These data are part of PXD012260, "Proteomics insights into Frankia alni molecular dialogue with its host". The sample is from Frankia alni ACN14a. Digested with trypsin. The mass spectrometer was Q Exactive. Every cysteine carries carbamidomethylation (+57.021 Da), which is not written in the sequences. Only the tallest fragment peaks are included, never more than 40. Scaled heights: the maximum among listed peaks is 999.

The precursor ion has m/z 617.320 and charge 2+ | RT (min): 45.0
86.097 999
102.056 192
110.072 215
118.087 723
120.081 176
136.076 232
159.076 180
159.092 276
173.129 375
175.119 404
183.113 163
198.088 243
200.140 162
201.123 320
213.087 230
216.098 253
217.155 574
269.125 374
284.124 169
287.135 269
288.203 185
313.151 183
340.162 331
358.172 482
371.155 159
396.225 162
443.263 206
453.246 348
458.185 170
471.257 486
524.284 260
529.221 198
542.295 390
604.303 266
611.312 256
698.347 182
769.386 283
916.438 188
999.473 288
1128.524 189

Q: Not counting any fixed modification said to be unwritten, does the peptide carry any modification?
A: Modifications to report: none.

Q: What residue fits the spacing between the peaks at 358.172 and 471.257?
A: The residue mass of leucine or isoleucine (L/I) is 113.084, which matches the gap of 113.085.

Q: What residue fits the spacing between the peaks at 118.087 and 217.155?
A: A gap of 99.068 fits valine (V), residue mass 99.068.

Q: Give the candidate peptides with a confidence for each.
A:
1. AGSAALASSAETVV [secure]

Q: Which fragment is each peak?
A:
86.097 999 Imm-L/I
102.056 192 Imm-E
110.072 215 none
118.087 723 y1
120.081 176 none
136.076 232 none
159.076 180 internal-SA
159.092 276 none
173.129 375 internal-TV-CO
175.119 404 none
183.113 163 internal-TV-H2O
198.088 243 b3-H2O
200.140 162 none
201.123 320 internal-TV
213.087 230 none
216.098 253 b3
217.155 574 y2
269.125 374 b4-H2O
284.124 169 none
287.135 269 b4
288.203 185 none
313.151 183 none
340.162 331 b5-H2O
358.172 482 b5
371.155 159 none
396.225 162 none
443.263 206 a6
453.246 348 b6-H2O
458.185 170 none
471.257 486 b6
524.284 260 b7-H2O
529.221 198 none
542.295 390 b7
604.303 266 none
611.312 256 b8-H2O
698.347 182 b9-H2O
769.386 283 b10-H2O
916.438 188 b11
999.473 288 b12-H2O
1128.524 189 none